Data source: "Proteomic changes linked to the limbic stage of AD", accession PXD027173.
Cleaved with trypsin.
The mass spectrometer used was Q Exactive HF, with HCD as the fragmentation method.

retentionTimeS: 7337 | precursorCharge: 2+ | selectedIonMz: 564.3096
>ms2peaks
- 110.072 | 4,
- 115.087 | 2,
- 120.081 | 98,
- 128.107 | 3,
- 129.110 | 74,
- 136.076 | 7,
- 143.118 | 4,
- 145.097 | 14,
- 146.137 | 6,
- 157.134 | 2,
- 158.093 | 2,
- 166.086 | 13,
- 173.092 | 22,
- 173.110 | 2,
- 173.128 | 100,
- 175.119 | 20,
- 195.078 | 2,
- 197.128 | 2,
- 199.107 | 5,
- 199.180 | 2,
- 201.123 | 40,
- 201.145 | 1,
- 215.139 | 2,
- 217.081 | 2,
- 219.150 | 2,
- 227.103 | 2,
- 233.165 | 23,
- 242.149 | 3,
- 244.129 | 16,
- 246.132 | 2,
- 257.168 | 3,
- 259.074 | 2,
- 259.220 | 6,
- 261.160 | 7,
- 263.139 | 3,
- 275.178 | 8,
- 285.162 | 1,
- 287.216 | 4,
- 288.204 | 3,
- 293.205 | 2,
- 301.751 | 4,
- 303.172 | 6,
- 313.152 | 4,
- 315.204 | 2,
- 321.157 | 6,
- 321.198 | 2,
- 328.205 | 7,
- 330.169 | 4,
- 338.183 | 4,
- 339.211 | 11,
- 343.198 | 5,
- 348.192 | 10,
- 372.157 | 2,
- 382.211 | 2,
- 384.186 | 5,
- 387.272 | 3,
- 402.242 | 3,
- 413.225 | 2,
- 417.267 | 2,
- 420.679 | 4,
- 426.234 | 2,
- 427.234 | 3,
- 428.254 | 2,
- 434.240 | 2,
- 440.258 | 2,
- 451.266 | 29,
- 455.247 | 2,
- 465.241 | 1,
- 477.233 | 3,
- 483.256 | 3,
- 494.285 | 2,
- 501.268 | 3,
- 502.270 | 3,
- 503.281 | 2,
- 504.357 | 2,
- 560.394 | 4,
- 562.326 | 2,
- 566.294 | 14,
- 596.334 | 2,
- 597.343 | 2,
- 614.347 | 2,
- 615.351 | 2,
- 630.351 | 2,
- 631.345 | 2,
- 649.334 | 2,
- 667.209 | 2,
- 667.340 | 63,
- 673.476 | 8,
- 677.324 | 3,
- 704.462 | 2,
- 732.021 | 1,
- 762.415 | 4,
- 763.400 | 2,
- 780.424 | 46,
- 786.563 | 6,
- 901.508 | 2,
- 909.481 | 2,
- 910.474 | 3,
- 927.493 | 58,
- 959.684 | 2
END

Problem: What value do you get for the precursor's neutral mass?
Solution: M = (m/z − 1.00728) × 2 = 1126.605 Da.

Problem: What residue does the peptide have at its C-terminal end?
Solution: Arginine, written R.

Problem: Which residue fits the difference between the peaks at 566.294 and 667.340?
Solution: Gap 101.046: threonine (T), residue mass 101.048.

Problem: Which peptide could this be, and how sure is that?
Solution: SLFLTDLYR - firm

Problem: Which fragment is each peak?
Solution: 175.119 y1+ | 338.183 y2+ | 451.266 y3+ | 566.294 y4+ | 667.340 y5+ | 780.424 y6+ | 927.493 y7+ | 201.123 b2+ | 348.192 b3+ | 562.326 b5+ | 158.093 y1-NH3+ | 321.157 y2-NH3+ | 434.240 y3-NH3+ | 649.334 y5-H2O+ | 762.415 y6-H2O+ | 763.400 y6-NH3+ | 909.481 y7-H2O+ | 910.474 y7-NH3+ | 455.247 y7-H2O++ | 173.128 a2+ | 197.128 int(LT-H2O) | 215.139 int(LT) | 217.081 int(TD) | 233.165 int(LF-CO) | 261.160 int(LF) | 330.169 int(LTD) | 477.233 int(FLTD) | 120.081 imm(F) | 136.076 imm(Y)

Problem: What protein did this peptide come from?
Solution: Septin-4 (SEPTIN4, O43236), residues 163 to 171.

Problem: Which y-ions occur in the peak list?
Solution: y1, y2, y3, y4, y5, y6 and y7.

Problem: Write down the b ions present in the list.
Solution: b2, b3 and b5.